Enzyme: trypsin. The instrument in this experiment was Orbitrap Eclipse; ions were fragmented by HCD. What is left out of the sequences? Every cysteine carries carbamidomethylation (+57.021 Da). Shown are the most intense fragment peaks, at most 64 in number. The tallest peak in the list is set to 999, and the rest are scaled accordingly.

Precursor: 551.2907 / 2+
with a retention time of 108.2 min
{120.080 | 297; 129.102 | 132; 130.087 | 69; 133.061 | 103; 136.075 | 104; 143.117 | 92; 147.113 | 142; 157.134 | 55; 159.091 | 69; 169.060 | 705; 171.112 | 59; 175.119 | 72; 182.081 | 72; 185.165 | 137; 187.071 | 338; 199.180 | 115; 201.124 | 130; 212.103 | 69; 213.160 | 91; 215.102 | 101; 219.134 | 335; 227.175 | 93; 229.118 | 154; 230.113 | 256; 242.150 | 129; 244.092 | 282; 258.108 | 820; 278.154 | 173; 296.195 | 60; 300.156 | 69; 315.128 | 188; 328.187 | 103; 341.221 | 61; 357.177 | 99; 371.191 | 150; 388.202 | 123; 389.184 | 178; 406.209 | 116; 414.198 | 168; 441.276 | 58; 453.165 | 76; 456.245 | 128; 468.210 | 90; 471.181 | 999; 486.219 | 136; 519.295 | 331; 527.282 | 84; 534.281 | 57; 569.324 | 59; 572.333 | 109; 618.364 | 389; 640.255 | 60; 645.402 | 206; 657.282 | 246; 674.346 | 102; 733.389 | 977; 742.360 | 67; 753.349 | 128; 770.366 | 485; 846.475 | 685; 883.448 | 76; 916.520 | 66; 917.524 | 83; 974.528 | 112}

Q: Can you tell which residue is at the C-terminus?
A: Serine, written S.

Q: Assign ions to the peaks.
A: 201.124: y(2)-H2O, 219.134: y(2), 244.092: b(2), 315.128: b(3), 414.198: b(4), 640.255: b(6)-NH3, 657.282: b(6), 770.366: b(7), 883.448: b(8)

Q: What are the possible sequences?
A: {"DQAVENILLS": "99%"}

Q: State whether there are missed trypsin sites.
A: There are none.